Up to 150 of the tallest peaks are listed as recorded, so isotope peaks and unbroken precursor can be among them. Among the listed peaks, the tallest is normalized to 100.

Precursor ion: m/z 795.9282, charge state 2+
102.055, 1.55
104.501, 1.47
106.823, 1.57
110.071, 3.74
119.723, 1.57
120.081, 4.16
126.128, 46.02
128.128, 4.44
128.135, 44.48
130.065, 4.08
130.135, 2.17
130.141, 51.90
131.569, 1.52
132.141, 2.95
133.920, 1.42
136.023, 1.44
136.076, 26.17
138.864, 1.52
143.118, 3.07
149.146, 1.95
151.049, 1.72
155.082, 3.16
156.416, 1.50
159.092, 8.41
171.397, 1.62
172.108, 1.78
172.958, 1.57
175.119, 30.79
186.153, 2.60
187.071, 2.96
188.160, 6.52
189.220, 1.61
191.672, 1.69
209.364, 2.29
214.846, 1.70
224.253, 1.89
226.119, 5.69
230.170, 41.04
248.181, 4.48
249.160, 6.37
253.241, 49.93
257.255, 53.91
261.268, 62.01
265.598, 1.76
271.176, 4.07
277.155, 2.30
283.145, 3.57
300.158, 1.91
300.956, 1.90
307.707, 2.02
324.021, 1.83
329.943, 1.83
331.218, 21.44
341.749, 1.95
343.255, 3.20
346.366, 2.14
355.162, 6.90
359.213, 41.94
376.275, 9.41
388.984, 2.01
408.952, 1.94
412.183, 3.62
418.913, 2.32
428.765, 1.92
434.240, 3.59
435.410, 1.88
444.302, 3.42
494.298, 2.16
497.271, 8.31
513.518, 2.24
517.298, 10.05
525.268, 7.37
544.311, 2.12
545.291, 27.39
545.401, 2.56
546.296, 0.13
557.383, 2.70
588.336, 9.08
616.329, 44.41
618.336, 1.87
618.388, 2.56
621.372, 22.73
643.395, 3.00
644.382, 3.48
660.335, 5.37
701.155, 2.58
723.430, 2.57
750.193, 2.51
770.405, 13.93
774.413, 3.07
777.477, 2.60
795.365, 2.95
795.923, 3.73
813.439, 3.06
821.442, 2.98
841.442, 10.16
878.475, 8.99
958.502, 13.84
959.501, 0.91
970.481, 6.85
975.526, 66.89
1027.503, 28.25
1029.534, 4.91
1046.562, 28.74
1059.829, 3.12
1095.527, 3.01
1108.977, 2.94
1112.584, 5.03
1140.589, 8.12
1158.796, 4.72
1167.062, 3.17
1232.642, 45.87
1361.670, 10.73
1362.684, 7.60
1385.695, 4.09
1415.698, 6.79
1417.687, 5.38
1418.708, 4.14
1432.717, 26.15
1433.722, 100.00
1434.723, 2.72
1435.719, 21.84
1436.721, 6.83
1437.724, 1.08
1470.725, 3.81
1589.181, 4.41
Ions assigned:
- y_1 +R, 175.119
- y_5, 621.372
- y_8 +GAE, 878.475
- y_9 +P, 975.526
- y_10 +A, 1046.562
- y_11 +W, 1232.642
- b_1 +(tmt)-E, 359.213
- b_2 +W, 545.291
- b_3 +A, 616.329
- b_5 +PG, 770.405
- b_6 +A, 841.442
- b_7 +E, 970.481
- b_8 +G, 1027.503
- b_9 +L, 1140.589
- y_2-NH3, 271.176
- y_3-NH3, 434.240
- y_9-NH3, 958.502
- y_10-NH3, 1029.534
- a_1, 331.218
- a_2, 517.298
- a_3, 588.336
- p++, 795.923
- int. PG, 155.082
- int. EG, 187.071
- int. APG, 226.119
- int. LY-CO, 249.160
- int. LY, 277.155
- int. EGL, 300.158
- int. PGAE, 355.162
- int. PGAEG, 412.183
- int. PGAEGL, 525.268
- immonium E, 102.055
- immonium Y, 136.076
- immonium W, 159.092
- tag ion, 230.170
- tag reporter, 126.128
- tag reporter, 128.128
- tag reporter, 128.135
- tag reporter, 130.135
- tag reporter, 130.141
- b_2 isotope, 546.296
- y_9-NH3 isotope, 959.501
Hits:
1. (tmt)-EWAPGAEGLYLR - 99%
Mods: a TMT 6/10/11-plex tag on the N-terminus
Elemental formula: C71[13C]4H112N17[15N]O20
Error: +0.9 ppm
Explained intensity: 57%
Bonds covered: 10 of 11
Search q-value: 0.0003
Organism: Mytilus galloprovincialis
Precursor neutral mass: 1589.842 Da
Stretches of unproven order: Y10-L11

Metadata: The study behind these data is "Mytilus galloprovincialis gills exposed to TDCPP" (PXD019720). Sampled organism(s): Mytilus galloprovincialis. Experimental condition: run type: fraction series; material: gills; mixed conditions: control, solvent control (acetone) and TDCPP 10 µg/L at 7 and 28 days; extract: high pH reversed-phase peptide fraction; fraction: fraction 4. Enzyme used for proteolysis: trypsin. Recorded on LTQ Orbitrap Elite.